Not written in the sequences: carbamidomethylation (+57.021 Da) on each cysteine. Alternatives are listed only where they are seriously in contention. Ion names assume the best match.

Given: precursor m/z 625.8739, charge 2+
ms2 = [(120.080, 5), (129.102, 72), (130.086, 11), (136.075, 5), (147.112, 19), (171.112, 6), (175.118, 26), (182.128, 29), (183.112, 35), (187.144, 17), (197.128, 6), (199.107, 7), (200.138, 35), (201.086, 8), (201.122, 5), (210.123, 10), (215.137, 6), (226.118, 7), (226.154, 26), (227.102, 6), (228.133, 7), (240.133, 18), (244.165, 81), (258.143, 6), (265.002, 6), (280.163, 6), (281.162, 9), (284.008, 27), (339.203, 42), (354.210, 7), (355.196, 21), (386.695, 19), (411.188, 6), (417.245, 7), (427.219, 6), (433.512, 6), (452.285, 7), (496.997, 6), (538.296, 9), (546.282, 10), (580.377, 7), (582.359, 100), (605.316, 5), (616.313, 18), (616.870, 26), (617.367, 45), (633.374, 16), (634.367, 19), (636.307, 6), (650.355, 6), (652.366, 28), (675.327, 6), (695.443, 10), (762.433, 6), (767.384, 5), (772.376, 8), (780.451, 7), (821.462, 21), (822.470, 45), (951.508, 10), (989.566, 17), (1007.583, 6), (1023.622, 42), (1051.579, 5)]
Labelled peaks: 147.112: y1 +K, 244.165: y2 +P, 582.359: y5 +PLQ, 695.443: y6 +I, 1023.622: y9 +AEK, 228.133: b2 +QV, 1007.583: b9, 129.102: y1-18, 130.086: y1-17, 226.154: y2-18, 354.210: y3-18, 355.196: y3-17, 210.123: b2-18, 281.162: b3-18, 411.188: b4-17, 538.296: b5-18, 652.366: b6-17, 989.566: b9-18, 200.138: a2, 616.870: parent-18^2, 617.367: parent-17^2, 171.112: int. VA, 201.086: int. AE, 226.118: int. QP, 240.133: int. EK-18, 258.143: int. EK, 339.203: int. PLQ, 452.285: int. IPLQ
Possible sequences: {"QVAEKIPLQPK": "99%"}
Modifications: none
Chemical formula: C57H99N15O16
Error: -4.9 ppm
Matched intensity: 61%
Bond coverage: 5 of 10
Residues the ladder does not order: Q1-V2, A3-K5, P7-Q9

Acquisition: The sample material stems from Homo sapiens. The peptides come from proteins digested with trypsin. Dissociation method: HCD.